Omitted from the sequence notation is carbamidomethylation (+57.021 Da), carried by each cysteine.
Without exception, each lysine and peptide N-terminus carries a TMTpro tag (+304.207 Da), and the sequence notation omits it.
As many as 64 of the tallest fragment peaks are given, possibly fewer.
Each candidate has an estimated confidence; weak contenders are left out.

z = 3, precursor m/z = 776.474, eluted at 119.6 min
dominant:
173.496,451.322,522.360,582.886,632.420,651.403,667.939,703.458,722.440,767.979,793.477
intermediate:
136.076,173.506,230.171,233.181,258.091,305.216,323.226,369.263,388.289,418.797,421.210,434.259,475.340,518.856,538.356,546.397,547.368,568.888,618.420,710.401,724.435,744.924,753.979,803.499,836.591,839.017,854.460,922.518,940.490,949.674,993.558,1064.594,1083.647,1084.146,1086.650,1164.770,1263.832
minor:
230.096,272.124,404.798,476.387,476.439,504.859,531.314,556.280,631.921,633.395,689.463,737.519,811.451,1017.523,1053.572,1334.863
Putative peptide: KVLSGAVAAEAAEAK, probability 0.99
Modified residues: only the fixed ones
Molecular formula: C85[13C]21H182N20[15N]6O30
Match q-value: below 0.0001
Protein: Spliceosome associated factor 3, U4/U6 recycling protein (Sart3, Q9JLI8)
Protein positions: 37-51
Measured neutral mass: 2326.400 Da
Fragment matches:
| m/z | ion |
|---|---|
| 272.12 | internal-AAE |
| 305.22 | cleaved tag |
| 369.26 | b1^2+ |
| 418.80 | b2^2+ |
| 451.32 | y1 |
| 475.34 | b3^2+ |
| 518.86 | b4^2+ |
| 522.36 | y2 |
| 547.37 | b5^2+ |
| 582.89 | b6^2+ |
| 632.42 | b7^2+ |
| 633.40 | y3-H2O |
| 651.40 | y3 |
| 667.94 | b8^2+ |
| 703.46 | b9^2+ |
| 722.44 | y4 |
| 737.52 | b1 |
| 767.98 | b10^2+ |
| 793.48 | y5 |
| 803.50 | b11^2+ |
| 836.59 | b2 |
| 839.02 | b12^2+ |
| 922.52 | y6 |
| 949.67 | b3 |
| 993.56 | y7 |
| 1064.59 | y8 |
| 1164.77 | b6 |
| 1263.83 | b7 |
| 1334.86 | b8 |

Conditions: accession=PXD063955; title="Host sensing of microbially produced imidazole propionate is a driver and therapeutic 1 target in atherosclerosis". Sample: Mus musculus. The digesting enzyme was trypsin. How were the spectra acquired? On Orbitrap Fusion, using HCD.